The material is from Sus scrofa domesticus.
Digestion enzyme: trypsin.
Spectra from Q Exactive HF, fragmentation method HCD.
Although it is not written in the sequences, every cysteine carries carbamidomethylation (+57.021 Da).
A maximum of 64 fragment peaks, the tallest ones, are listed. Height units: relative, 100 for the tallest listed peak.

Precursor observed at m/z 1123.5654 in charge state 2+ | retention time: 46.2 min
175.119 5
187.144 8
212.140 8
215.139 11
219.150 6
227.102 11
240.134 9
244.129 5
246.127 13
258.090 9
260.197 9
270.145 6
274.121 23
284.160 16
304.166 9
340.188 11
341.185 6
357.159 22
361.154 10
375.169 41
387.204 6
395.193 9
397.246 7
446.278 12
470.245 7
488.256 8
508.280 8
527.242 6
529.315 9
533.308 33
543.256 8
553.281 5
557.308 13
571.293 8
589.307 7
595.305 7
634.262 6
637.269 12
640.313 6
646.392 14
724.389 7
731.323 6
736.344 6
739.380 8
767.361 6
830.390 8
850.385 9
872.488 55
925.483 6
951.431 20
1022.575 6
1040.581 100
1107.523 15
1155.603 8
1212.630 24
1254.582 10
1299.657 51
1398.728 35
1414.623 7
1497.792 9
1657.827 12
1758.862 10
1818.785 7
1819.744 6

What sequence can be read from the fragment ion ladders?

Precursor: m/z 1123.5654; charge: 2+; neutral mass: 2245.116 Da.

The y ions, taken from the C-terminus, build up from water plus a proton (19.018):
y2 260.197: +241.179 = a gap that may be K + L/I (this step gives no order)
y3 446.278: +186.081 = W
y4 533.308: +87.030 = S
y5 646.392: +113.084 = L/I
y7 872.488: +226.096 = a gap that may be E + P (this step gives no order)
y9 1040.581: +168.093 = a gap that may be A + P (this step gives no order)
y10 1155.603: +115.022 = D
y11 1212.630: +57.027 = G
y12 1299.657: +87.027 = S
y13 1398.728: +99.071 = V
y14 1497.792: +99.064 = V
y15 1657.827: +160.035 = C(+57.02)
y16 1758.862: +101.035 = T
Going from the last y ion to the whole peptide (MH+): 487.26 = a stretch of undetermined residues

The b series goes from the N-terminus, and its starting value is a proton (1.007):
b2 215.139: +214.132 = a gap that may be L/I + T (this step gives no order)
b3 375.169: +160.030 = C(+57.02)
b4 488.256: +113.087 = L/I
b5 589.307: +101.051 = T

Together the steps give {214.132}CLTCVVSGD{168.093}{226.096}LSW{241.179}, with each open stretch written as its mass. L = Leu or Ile.

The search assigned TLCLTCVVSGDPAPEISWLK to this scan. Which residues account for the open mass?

TL weighs 214.132, for the gap of 214.132.
PA weighs 168.090, for the gap of 168.093.
PE weighs 226.095, for the gap of 226.096.
LK weighs 241.179, for the gap of 241.179.
The peptide's calculated mass is 2245.112 Da.

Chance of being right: 99%
Ions assigned: y9 at 1040.581; y7 at 872.488; y12 at 1299.657; b3 at 375.169; y13 at 1398.728; y4 at 533.308; y11 at 1212.630; internal LC at 274.121; b3-H2O at 357.159; y5 at 646.392; internal LC-CO at 246.127; y3 at 446.278; y15 at 1657.827; b2 at 215.139; internal PEI at 340.188; internal PE at 227.102; y16 at 1758.862; internal TCV at 361.154; y2 at 260.197; y14 at 1497.792; internal PAPE at 395.193; b4 at 488.256; a2 at 187.144; internal PAPEI at 508.280; y10 at 1155.603; b7-H2O at 830.390; b5-H2O at 571.293; internal PAPEIS at 595.305; b4-H2O at 470.245; b5 at 589.307; internal LCL at 387.204; y9-H2O at 1022.575; b6-H2O at 731.323; internal VSG at 244.129